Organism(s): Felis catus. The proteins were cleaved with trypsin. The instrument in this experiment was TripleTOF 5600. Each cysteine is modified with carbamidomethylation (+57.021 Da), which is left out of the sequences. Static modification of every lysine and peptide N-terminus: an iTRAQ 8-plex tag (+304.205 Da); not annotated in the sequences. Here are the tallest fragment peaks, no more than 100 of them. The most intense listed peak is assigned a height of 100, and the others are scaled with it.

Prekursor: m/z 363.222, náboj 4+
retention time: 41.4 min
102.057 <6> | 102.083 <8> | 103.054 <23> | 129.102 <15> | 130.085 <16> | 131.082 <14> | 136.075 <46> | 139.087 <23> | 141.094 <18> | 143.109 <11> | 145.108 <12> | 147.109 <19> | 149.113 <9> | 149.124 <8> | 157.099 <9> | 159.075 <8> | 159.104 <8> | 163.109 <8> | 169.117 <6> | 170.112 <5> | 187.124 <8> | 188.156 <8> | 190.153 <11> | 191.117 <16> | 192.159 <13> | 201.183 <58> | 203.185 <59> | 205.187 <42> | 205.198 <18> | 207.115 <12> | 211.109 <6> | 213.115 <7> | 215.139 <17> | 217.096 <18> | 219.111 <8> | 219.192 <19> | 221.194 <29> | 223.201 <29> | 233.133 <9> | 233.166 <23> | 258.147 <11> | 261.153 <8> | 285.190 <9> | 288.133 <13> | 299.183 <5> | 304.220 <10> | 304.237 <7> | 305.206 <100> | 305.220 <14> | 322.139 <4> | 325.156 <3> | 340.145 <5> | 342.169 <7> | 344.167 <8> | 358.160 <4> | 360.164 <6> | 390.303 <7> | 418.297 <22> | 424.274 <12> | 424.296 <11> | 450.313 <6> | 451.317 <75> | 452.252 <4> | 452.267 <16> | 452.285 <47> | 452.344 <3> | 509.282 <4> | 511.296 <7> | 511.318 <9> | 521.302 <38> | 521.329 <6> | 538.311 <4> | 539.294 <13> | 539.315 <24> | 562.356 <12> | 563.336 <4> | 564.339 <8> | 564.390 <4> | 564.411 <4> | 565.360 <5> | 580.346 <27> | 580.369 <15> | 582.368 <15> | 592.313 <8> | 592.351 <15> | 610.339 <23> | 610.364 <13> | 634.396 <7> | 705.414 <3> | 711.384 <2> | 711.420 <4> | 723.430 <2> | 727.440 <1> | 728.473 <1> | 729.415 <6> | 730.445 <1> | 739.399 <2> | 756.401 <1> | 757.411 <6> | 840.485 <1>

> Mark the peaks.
{"451.317": "y1 +K", "580.369": "y2 +E", "452.285": "b1 +F", "539.315": "b2 +S", "610.339": "b3 +A", "757.411": "b4 +F", "562.356": "y2-H2O", "563.336": "y2-NH3", "521.302": "b2-H2O", "592.351": "b3-H2O", "739.399": "b4-H2O", "511.318": "a2"}

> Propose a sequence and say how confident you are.
FSAFLEK
Match confidence: fairly confident, 90%

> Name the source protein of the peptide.
Alpha-1,4 glucan phosphorylase (PYGL, A0ABI7VWS2), residues 576 to 582.